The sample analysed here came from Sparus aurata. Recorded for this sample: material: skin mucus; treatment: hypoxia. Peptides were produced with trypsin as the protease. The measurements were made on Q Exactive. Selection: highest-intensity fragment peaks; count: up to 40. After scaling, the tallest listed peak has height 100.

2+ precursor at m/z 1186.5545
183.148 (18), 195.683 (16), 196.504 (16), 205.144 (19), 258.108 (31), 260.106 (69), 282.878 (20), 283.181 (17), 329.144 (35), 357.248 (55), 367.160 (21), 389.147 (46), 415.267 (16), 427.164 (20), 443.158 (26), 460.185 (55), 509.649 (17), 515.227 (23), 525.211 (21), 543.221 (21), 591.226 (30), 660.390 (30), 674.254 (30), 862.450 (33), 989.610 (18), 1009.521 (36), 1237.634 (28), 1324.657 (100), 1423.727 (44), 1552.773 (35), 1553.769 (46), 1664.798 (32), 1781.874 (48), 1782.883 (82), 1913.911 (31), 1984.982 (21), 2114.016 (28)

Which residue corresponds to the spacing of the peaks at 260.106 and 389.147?
The step is 129.041; glutamate (E) has residue mass 129.043 and matches it.

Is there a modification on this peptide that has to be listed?
The answer is no.

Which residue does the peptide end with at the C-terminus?
It is lysine (K).

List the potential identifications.
#1 MQEAMTQEVSDIFSDTTTPIK: 0.99

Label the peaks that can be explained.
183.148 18 unassigned
195.683 16 unassigned
196.504 16 unassigned
205.144 19 unassigned
258.108 31 int QE
260.106 69 b2+
282.878 20 unassigned
283.181 17 unassigned
329.144 35 int QEA
357.248 55 y3+
367.160 21 unassigned
389.147 46 b3+
415.267 16 unassigned
427.164 20 unassigned
443.158 26 b4-NH3+
460.185 55 b4+
509.649 17 unassigned
515.227 23 unassigned
525.211 21 unassigned
543.221 21 unassigned
591.226 30 b5+
660.390 30 y6+
674.254 30 b6-H2O+
862.450 33 y8+
989.610 18 unassigned
1009.521 36 y9+
1237.634 28 y11+
1324.657 100 y12+
1423.727 44 y13+
1552.773 35 y14+
1553.769 46 y14+ 13C
1664.798 32 unassigned
1781.874 48 y16+
1782.883 82 y16+ 13C
1913.911 31 unassigned
1984.982 21 unassigned
2114.016 28 unassigned

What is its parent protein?
Vinculin (VCL, A0A671YIS2), residues 587 to 607.

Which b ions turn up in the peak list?
b2, b3, b4 and b5.

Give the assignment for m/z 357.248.
The peak at m/z 357.248 belongs to y3+, i.e. the last 3 residues (PIK), charge 1+.